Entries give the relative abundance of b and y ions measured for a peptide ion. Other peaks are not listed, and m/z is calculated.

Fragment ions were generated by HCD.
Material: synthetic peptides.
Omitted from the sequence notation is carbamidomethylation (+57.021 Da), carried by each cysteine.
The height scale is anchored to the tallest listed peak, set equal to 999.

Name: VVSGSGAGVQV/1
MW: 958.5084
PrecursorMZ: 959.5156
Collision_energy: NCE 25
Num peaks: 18
199.144 15 b_2
246.145 227 y_2
286.176 11 b_3
343.198 16 b_4
345.213 40 y_3
402.235 77 y_4
430.230 39 b_5
473.272 121 y_5
487.251 63 b_6
530.293 350 y_6
558.288 363 b_7
615.310 765 b_8
617.325 98 y_7
674.347 183 y_8
714.378 999 b_9
761.379 354 y_9
842.437 399 b_10
860.447 26 y_10

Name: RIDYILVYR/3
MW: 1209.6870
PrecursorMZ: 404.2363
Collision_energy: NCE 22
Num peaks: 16
175.119 51 y_1
219.129 36 y_3(2+)
270.192 4 b_2
274.645 3 b_4(2+)
275.671 105 y_4(2+)
331.187 11 b_5(2+)
332.213 5 y_5(2+)
338.182 265 y_2
385.219 182 b_3
387.729 9 b_6(2+)
437.251 606 y_3
548.283 999 b_4
550.335 915 y_4
661.367 556 b_5
774.451 109 b_6
873.519 3 b_7

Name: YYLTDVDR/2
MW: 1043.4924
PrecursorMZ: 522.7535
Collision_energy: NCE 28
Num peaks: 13
175.119 56 y_1
290.146 15 y_2
327.134 355 b_2
359.690 15 y_6(2+)
389.214 81 y_3
440.218 27 b_3
441.222 14 y_7(2+)
504.241 113 y_4
541.266 9 b_4
605.289 472 y_5
656.293 1 b_5
718.373 999 y_6
881.436 185 y_7

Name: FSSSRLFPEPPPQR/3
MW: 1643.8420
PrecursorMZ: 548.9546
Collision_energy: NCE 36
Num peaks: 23
175.119 84 y_1
200.619 13 y_3(2+)
235.108 51 b_2
249.145 158 y_4(2+)
297.672 231 y_5(2+)
303.178 7 y_2
339.682 7 b_6(2+)
400.230 204 y_3
413.216 5 b_7(2+)
461.743 7 b_8(2+)
497.283 416 y_4
565.273 103 b_5
594.336 999 y_5
662.362 29 y_11(2+)
678.357 155 b_6
705.878 195 y_12(2+)
723.378 31 y_6
749.394 219 y_13(2+)
820.431 135 y_7
825.425 270 b_7
967.500 17 y_8
1051.521 165 b_9
1080.584 15 y_9

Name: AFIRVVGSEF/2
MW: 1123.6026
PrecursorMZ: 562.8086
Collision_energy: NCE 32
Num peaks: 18
166.086 951 y_1
219.113 134 b_2
294.187 11 b_5(2+)
295.129 52 y_2
332.197 15 b_3
372.232 9 b_7(2+)
382.161 14 y_3
439.182 14 y_4
488.298 170 b_4
538.251 18 y_5
587.366 180 b_5
686.435 507 b_6
743.456 297 b_7
793.420 132 y_7
830.488 433 b_8
906.504 263 y_8
959.531 999 b_9
1053.573 18 y_9

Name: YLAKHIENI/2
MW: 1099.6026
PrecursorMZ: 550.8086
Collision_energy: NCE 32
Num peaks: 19
132.102 203 y_1
246.145 380 y_2
277.155 603 b_2
348.192 106 b_3
363.719 67 b_6(2+)
375.187 56 y_3
412.735 79 y_7(2+)
428.240 230 b_7(2+)
469.277 159 y_8(2+)
476.287 54 b_4
485.261 308 b_8(2+)
613.346 233 b_5
625.330 307 y_5
726.430 389 b_6
753.425 193 y_6
824.462 999 y_7
855.472 403 b_7
937.547 199 y_8
969.515 122 b_8

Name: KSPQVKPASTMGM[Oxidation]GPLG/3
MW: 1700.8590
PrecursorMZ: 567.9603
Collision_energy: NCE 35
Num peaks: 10
189.123 164 y_2
216.134 140 b_2
286.176 589 y_3
343.198 123 y_4
512.793 204 b_10(2+)
540.314 571 b_5
578.313 102 b_11(2+)
606.824 773 b_12(2+)
680.342 182 b_13(2+)
708.852 999 b_14(2+)

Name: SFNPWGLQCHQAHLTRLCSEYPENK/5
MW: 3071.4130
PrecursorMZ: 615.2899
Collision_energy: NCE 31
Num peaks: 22
147.113 317 y_1
235.108 536 b_2
244.129 170 y_4(2+)
261.156 586 y_2
349.151 65 b_3
487.251 437 y_4
645.313 32 b_16(3+)
650.314 141 y_5
661.655 110 y_16(3+)
698.830 104 y_11(2+)
755.372 99 y_12(2+)
757.685 135 y_18(3+)
779.357 63 y_6
795.379 139 y_19(3+)
802.388 60 b_7
814.386 999 y_20(3+)
823.901 135 y_13(2+)
859.420 255 y_14(2+)
876.413 332 y_21(3+)
908.764 39 y_22(3+)
991.979 48 y_16(2+)
1071.994 115 y_17(2+)

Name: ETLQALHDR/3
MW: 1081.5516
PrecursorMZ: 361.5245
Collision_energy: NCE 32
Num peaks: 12
175.119 748 y_1
214.106 869 y_3(2+)
231.098 17 b_2
270.648 265 y_4(2+)
290.146 549 y_2
306.167 204 y_5(2+)
370.196 70 y_6(2+)
426.738 45 y_7(2+)
427.205 999 y_3
540.289 474 y_4
611.326 653 y_5
739.385 150 y_6

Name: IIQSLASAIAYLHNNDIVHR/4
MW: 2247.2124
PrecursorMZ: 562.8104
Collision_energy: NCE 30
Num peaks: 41
156.593 7 y_2(2+)
175.119 107 y_1
206.127 11 y_3(2+)
227.175 235 b_2
262.669 10 y_4(2+)
312.178 54 y_2
355.234 77 b_3
411.246 150 y_3
427.555 22 y_10(3+)
434.225 27 y_7(2+)
442.266 80 b_4
451.234 72 y_11(3+)
488.928 70 y_12(3+)
502.755 271 y_8(2+)
512.607 19 y_13(3+)
524.330 107 y_4
541.618 16 y_14(3+)
555.350 45 b_5
559.297 234 y_9(2+)
565.297 25 y_15(3+)
626.387 50 b_6
639.357 24 y_5
640.828 388 y_10(2+)
674.689 27 y_18(3+)
676.347 999 y_11(2+)
712.383 13 y_19(3+)
713.419 28 b_7
732.889 470 y_12(2+)
748.417 14 b_14(2+)
753.400 44 y_6
768.408 289 y_13(2+)
784.456 29 b_8
811.924 411 y_14(2+)
847.442 330 y_15(2+)
867.443 150 y_7
903.984 76 y_16(2+)
947.500 97 y_17(2+)
1004.502 117 y_8
1117.586 37 y_9
1280.649 19 y_10
1351.687 15 y_11